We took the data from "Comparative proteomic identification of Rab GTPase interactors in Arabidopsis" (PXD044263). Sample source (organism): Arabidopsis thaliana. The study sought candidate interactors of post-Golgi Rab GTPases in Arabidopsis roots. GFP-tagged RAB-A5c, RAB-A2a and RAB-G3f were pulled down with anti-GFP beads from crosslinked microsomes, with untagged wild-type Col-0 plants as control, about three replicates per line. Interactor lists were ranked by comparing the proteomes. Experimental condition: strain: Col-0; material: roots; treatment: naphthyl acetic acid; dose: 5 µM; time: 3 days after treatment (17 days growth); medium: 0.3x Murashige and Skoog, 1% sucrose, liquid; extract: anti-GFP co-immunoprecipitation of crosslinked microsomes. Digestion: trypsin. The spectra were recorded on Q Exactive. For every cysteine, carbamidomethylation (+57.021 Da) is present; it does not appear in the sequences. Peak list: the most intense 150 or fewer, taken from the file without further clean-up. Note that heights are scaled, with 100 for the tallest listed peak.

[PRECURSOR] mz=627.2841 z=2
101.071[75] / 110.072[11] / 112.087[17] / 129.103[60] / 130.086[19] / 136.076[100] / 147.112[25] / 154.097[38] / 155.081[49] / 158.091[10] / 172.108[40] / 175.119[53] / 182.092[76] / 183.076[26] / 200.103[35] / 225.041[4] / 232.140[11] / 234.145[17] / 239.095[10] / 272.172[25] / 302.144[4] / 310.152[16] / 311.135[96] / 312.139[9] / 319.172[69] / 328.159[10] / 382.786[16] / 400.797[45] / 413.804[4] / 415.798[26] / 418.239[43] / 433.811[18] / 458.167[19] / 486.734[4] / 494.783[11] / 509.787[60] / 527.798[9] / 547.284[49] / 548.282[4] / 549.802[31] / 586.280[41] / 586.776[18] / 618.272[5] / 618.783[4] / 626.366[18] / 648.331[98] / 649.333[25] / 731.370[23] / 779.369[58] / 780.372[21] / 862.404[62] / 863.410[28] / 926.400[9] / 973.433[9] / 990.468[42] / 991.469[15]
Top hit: QAQM(ox)MTEVSGR (99%)
PTMs: oxidation on M4 | Precursor mass error: -0.3 ppm | Explained intensity: 59% | Backbone bonds with an ion: 9 of 10
Fragment ions: y1 = 175.119, y2 = 232.140, y3 = 319.172, y4 = 418.239, y5 = 547.284, y6 = 648.331, y7 = 779.369, y8 = 926.400, b2 = 200.103, b3 = 328.159, y1-NH3 = 158.091, y3-NH3 = 302.144, y8-CH4SO = 862.404, y9-CH4SO = 990.468, b2-H2O = 182.092, b2-NH3 = 183.076, b3-H2O = 310.152, b3-NH3 = 311.135, b4-NH3 = 458.167, a1 = 101.071, a2 = 172.108, precursor-H2O²⁺ = 618.272, R-NH3 immonium = 112.087, b3-NH3 iso1 = 312.139, y6 iso1 = 649.333, y7 iso1 = 780.372, y8-CH4SO iso1 = 863.410, y9-CH4SO iso1 = 991.469